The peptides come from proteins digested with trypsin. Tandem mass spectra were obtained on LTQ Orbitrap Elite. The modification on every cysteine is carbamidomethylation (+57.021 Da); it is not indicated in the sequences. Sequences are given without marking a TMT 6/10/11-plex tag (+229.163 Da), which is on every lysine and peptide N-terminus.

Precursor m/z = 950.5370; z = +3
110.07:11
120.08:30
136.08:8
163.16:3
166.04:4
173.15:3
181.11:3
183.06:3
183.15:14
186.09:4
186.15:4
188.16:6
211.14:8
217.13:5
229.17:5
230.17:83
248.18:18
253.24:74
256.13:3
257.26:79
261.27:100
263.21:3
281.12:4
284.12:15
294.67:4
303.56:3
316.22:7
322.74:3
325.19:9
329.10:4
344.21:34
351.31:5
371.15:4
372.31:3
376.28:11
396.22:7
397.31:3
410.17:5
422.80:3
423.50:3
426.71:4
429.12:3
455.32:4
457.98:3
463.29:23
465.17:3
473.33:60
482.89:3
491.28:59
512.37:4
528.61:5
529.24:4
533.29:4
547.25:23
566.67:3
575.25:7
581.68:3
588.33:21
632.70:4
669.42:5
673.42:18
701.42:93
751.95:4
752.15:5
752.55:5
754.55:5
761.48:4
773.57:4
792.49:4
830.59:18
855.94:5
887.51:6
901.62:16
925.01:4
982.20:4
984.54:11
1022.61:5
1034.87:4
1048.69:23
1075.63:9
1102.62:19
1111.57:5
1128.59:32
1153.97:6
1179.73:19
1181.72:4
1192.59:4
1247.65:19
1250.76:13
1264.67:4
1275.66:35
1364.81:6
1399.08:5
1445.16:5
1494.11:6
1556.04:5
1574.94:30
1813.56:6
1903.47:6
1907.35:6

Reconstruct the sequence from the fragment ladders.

Charge 3+ and m/z 950.5370 put the neutral mass of the precursor at 2848.589 Da.

y ions in order from the C-terminus, measured from water plus a proton (19.018):
y1 376.28: +357.26 = K(+229.16)
y2 473.33: +97.05 = P
y3 830.59: +357.26 = K(+229.16)
y4 901.62: +71.03 = A
y5 1048.69: +147.07 = F
y6 1179.73: +131.04 = M
y7 1250.76: +71.03 = A
y8 1364.81: +114.05 = N
y10 1574.94: +210.13 = a gap that may be L/I + P (this step gives no order)
Taking the last y ion from MH+ leaves 1274.66 = an open gap

We read the b series from the N-terminus, starting from a proton (1.007):
b1 344.21: +343.20 = N with the terminal +229.16
b2 491.28: +147.07 = F
b3 588.33: +97.05 = P
b4 701.42: +113.09 = L/I
b? 984.54: +283.12 = a gap that may be P + W (this step gives no order)
b? 1128.59: +144.05 = a gap that may be G + S (this step gives no order)
b? 1275.66: +147.07 = F

These singly charged ions give only part of the sequence: NFPL{283.12}{144.05}F{210.13}NAMFAKPK. Each L may be isoleucine.

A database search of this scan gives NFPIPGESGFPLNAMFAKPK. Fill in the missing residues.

283.12 Da is PGE, whose residues add up to 283.117.
144.05 Da is SG, whose residues add up to 144.053.
210.13 Da is PL, whose residues add up to 210.137.
The peptide's calculated mass is 2848.592 Da.

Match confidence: firm
Peaks accounted for:
ion	m/z
b4	701.42
whole tag	230.17
y2	473.33
b2	491.28
b10	1275.66
b1	344.21
b9	1128.59
imm. F	120.08
y10	1574.94
a2	463.29
y5	1048.69
b3	588.33
y6	1179.73
a10	1247.65
y3	830.59
a4	673.42
y4	901.62
int(PGE)	284.12
int(PI-CO)	183.15
y7	1250.76
y1	376.28
b7	984.54
int(PLN)	325.19
int(PI)	211.14
int(PLNA)	396.22
a1	316.22
int(PGESGF)	575.25
y8	1364.81
b9-NH3	1111.57
y2-H2O	455.32
int(PGES)	371.15
int(NA)	186.09